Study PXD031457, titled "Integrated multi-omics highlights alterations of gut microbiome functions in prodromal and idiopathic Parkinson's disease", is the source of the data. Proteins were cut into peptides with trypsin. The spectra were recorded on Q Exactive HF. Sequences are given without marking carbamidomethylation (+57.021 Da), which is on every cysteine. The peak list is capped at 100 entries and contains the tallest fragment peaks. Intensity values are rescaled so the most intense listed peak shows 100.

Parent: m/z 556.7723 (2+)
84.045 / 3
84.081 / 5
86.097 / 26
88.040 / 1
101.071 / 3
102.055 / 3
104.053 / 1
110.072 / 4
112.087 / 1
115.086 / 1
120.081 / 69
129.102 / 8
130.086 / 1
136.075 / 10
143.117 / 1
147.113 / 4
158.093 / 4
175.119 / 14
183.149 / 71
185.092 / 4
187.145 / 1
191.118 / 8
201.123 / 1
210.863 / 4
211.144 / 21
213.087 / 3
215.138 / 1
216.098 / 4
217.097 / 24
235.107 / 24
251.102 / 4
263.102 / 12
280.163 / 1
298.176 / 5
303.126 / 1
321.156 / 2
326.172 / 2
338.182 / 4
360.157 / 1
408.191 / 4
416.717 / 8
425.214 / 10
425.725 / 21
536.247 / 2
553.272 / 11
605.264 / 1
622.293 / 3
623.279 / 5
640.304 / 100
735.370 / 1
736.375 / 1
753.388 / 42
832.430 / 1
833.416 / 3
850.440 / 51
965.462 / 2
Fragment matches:
- imm L/I, 86.097
- imm D, 88.040
- imm R-NH3, 112.087
- imm F, 120.081
- imm Y, 136.075
- y1-NH3+, 158.093
- y1+, 175.119
- internal PI-CO, 183.149
- internal DP-CO, 185.092
- internal IS, 201.123
- internal PI, 211.144
- internal DP, 213.087
- internal SGA, 216.098
- a2+, 235.107
- internal YS, 251.102
- b2+, 263.102
- internal PIS-H2O, 280.163
- internal PIS, 298.176
- internal DPI, 326.172
- b3+, 360.157
- y3-NH3+, 408.191
- y8-H2O++, 416.717
- y3+, 425.214
- y8++, 425.725
- y5-NH3+, 536.247
- y5+, 553.272
- y6-H2O+, 622.293
- y6-NH3+, 623.279
- y6+, 640.304
- y7-H2O+, 735.370
- y7+, 753.388
- y8-H2O+, 832.430
- y8-NH3+, 833.416
- y8+, 850.440
- y9+, 965.462
Proposed peptide: FDPISGAYSR 65%; alternatively FDPSIGAYSR 10%; alternatively another sequence or form 25%